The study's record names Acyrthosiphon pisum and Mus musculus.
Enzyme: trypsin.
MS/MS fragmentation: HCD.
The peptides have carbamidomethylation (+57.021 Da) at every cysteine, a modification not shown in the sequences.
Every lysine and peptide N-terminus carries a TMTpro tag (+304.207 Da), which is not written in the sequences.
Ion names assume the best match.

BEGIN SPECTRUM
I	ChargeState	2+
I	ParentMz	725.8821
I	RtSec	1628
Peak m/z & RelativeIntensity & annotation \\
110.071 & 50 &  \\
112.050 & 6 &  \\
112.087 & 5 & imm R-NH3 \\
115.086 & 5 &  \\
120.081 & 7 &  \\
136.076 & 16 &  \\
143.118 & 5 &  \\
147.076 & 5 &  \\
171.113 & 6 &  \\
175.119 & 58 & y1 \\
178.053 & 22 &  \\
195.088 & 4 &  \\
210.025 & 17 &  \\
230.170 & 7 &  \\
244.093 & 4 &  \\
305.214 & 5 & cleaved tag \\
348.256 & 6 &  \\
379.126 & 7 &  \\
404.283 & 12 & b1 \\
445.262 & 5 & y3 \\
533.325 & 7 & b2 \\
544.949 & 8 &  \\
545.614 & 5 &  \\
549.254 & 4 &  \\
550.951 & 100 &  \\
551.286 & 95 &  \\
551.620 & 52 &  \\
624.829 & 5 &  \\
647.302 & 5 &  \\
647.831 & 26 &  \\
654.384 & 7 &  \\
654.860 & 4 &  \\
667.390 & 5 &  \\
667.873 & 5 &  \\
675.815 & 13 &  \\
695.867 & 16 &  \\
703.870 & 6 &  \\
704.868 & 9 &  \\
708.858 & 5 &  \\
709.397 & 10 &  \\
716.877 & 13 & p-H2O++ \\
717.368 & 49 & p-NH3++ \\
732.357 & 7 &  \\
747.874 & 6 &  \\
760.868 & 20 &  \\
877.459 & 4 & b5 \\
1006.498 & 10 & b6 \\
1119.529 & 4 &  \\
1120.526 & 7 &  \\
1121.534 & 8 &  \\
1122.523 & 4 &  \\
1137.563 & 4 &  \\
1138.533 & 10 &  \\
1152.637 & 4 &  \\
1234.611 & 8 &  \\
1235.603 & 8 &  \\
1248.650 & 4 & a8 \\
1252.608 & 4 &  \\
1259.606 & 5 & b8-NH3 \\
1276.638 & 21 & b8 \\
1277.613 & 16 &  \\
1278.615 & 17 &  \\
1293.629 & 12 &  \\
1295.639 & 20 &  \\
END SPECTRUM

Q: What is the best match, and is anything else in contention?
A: VENTEENRR
Probability: 99%

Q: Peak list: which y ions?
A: y1 and y3.

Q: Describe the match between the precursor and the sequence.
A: Calc. m/z 725.8821, error 0.0 ppm.

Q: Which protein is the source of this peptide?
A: Fructose-bisphosphate aldolase C (Aldoc, P05063, Mus musculus), residues 49 to 57; the same sequence is also encoded elsewhere (other genes: 1).

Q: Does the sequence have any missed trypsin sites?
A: The enzyme failed to cut after R8, giving a count of 1.